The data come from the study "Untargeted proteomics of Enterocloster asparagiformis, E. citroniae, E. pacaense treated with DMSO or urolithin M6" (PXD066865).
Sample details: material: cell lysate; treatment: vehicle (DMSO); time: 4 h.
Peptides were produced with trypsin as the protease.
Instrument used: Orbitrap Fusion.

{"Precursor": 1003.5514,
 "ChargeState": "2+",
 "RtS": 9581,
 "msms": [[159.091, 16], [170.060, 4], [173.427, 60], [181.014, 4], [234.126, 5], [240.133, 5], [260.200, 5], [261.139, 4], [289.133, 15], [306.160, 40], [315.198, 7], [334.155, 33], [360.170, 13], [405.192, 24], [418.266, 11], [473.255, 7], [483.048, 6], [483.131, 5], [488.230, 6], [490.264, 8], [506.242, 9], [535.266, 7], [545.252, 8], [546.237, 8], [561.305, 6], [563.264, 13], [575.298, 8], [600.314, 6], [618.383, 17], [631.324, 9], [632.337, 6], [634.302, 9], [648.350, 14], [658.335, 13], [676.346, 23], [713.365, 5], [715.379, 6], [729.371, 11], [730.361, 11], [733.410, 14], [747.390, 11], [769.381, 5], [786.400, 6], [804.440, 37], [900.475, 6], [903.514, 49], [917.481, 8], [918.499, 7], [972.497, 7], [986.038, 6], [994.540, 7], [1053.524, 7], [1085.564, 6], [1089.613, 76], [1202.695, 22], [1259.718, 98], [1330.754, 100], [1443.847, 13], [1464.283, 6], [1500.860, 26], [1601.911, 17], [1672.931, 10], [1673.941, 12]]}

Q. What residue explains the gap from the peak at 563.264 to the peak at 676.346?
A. Spacing 113.082 -> leucine or isoleucine (L/I), residue mass 113.084.

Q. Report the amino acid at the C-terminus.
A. Lysine, K.

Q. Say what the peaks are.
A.
159.091  Imm-W
260.200  y2
306.160  a2
334.155  b2
405.192  b3
418.266  y4
488.230  b4-H2O
506.242  b4
535.266  a5
545.252  b5-H2O
563.264  b5
618.383  y6
648.350  a6
658.335  b6-H2O
676.346  b6
729.371  b7-H2O
733.410  y7
747.390  b7
786.400  b8-H2O
804.440  y8
903.514  y9
917.481  b9
994.540  prec-H2O++
1085.564  b11-H2O
1089.613  y11
1202.695  y12
1259.718  y13
1330.754  y14
1443.847  y15
1500.860  y16
1601.911  y17
1672.931  y18
1673.941  y18 isotope

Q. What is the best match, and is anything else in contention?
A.
  WFATGIAGLSVVADSLSAIK	99%

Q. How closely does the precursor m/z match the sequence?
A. Expected m/z 1003.5515; deviation -0.1 ppm.

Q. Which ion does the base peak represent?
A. That peak, m/z 1330.754, is y14: the last 14 residues (AGLSVVADSLSAIK), charge 1+.